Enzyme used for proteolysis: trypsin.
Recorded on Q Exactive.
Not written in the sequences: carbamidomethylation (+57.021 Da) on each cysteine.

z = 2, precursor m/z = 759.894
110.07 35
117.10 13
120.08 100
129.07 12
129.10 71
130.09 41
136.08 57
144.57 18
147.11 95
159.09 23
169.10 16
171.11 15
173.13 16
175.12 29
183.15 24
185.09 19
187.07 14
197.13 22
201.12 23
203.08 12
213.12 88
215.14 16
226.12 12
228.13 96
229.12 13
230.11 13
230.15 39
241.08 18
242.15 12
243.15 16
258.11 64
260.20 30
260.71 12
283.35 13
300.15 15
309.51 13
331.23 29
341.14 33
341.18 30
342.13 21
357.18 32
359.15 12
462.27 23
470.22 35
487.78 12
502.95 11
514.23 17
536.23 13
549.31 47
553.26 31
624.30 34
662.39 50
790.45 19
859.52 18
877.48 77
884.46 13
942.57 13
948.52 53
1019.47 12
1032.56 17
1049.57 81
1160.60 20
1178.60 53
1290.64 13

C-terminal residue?
Lysine (K)

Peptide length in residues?
Residues: 14.

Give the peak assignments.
[(129.10, "y1-H2O"), (130.09, "y1-NH3"), (147.11, "y1"), (173.13, "LS-CO internal"), (201.12, "LS internal"), (203.08, "MA internal"), (213.12, "b2"), (228.13, "VQ internal"), (230.11, "QE-CO internal"), (242.15, "QL internal"), (258.11, "QE internal"), (260.20, "y2"), (331.23, "y3"), (341.14, "QET-H2O internal"), (341.18, "b3"), (357.18, "VQE internal"), (359.15, "QET internal"), (462.27, "y4"), (470.22, "b4"), (549.31, "y5"), (553.26, "b5-H2O"), (624.30, "b6-H2O"), (662.39, "y6"), (790.45, "y7"), (877.48, "y8"), (948.52, "y9"), (1049.57, "y10"), (1160.60, "y11-H2O"), (1178.60, "y11")]

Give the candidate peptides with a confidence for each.
1. (ac)-AVQETASQLSMALK (0.99)

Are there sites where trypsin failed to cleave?
It has none.

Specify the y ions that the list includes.
y1, y2, y3, y4, y5, y6, y7, y8, y9, y10 and y11.

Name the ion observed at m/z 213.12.
The peak at m/z 213.12 is b2: the first 2 residues (AV), charge 1+.